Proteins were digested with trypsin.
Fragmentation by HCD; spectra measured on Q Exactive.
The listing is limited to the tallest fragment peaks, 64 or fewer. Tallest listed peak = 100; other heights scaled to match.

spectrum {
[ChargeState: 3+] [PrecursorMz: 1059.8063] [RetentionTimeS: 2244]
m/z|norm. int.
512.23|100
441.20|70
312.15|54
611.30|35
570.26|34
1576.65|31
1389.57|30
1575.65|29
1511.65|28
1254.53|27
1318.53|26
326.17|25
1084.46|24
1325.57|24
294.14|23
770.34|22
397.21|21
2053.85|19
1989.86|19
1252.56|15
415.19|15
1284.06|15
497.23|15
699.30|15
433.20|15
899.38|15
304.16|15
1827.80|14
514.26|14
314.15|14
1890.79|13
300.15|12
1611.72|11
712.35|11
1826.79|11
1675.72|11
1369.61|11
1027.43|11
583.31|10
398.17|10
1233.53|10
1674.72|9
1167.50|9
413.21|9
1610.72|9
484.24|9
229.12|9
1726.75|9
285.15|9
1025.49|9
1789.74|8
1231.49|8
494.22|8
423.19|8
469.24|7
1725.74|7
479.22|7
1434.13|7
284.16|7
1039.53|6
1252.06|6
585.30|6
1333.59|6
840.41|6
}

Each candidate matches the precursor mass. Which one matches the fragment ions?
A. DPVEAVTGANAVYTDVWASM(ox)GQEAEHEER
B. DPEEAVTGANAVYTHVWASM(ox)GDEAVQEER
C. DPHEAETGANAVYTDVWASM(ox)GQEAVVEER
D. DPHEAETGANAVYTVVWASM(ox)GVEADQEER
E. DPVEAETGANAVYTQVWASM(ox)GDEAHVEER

(A)
b and y ions matched in the spectrum: 25 for A, 2 for B, 2 for C, 2 for D and 6 for E.

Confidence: secure, 99%
Matched peaks: y2 (304.16); y3 (433.20); y4 (570.26); y5 (699.30); y6 (770.34); y7 (899.38); y9 (1084.46); y10 (1231.49); y11 (1318.53); y12 (1389.57); y13 (1575.65); y14 (1674.72); y15 (1789.74); y16 (1890.79); y17 (2053.85); y22++ (1233.53); y23++ (1284.06); y24++ (1333.59); b3 (312.15); b4 (441.20); b5 (512.23); b6 (611.30); b7 (712.35); b9 (840.41); b11 (1025.49); y3-H2O (415.19); y10-CH4SO (1167.50); y11-CH4SO (1254.53); y12-CH4SO (1325.57); y13-CH4SO (1511.65); y14-CH4SO (1610.72); y15-CH4SO (1725.74); y16-CH4SO (1826.79); y17-CH4SO (1989.86); y23-CH4SO++ (1252.06); b3-H2O (294.14); b4-H2O (423.19); b5-H2O (494.22); a3 (284.16); a4 (413.21); a5 (484.24); a6 (583.31); VE internal (229.12); NAV internal (285.15); VEA internal (300.15); GANA internal (314.15); PVE internal (326.17); PVEA internal (397.21); y23-CH4SO++ 13C (1252.56); y13 13C (1576.65); y14-CH4SO 13C (1611.72); y14 13C (1675.72); y15-CH4SO 13C (1726.75); y16-CH4SO 13C (1827.80)